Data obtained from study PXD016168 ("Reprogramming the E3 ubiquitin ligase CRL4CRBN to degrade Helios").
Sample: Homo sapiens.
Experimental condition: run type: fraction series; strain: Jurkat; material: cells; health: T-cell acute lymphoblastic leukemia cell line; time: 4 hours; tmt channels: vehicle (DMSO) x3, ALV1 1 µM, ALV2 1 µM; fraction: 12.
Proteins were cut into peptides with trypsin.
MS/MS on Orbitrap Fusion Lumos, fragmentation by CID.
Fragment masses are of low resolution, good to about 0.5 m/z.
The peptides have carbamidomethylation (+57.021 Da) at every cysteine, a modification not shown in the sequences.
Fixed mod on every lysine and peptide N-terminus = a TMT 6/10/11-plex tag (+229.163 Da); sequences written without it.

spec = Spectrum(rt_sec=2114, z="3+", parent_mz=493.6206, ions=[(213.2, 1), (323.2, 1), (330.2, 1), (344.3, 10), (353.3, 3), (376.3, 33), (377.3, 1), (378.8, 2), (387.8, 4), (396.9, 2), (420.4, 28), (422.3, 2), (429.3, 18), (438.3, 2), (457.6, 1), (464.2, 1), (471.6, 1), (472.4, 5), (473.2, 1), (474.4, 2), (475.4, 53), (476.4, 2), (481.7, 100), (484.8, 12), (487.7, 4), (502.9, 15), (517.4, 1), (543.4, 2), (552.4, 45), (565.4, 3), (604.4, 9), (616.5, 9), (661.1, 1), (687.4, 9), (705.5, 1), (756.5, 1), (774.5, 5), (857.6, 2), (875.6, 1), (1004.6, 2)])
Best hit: ESAVASTEVK [99%]
Modifications: only the fixed ones
Chemical formula: C58[13C]8H113N13[15N]2O22
Theoretical neutral mass: 1477.8394 Da
Share of listed intensity explained: 83%
Ions assigned:
481.7 y7^2
475.4 y2
552.4 b9^2
376.3 y1
429.3 b7-H2O^2 or b2-NH3
502.9 b8^2
344.3 b5^2
616.5 b4
687.4 b5
604.4 y3
774.5 b6
487.7 precursor-H2O^3
353.3 y4^2
476.4 y2+i
857.6 b7-H2O
378.8 b6-H2O^2
438.3 b7^2
396.9 y5^2
1004.6 b8
875.6 b7
517.4 b3
377.3 y1+i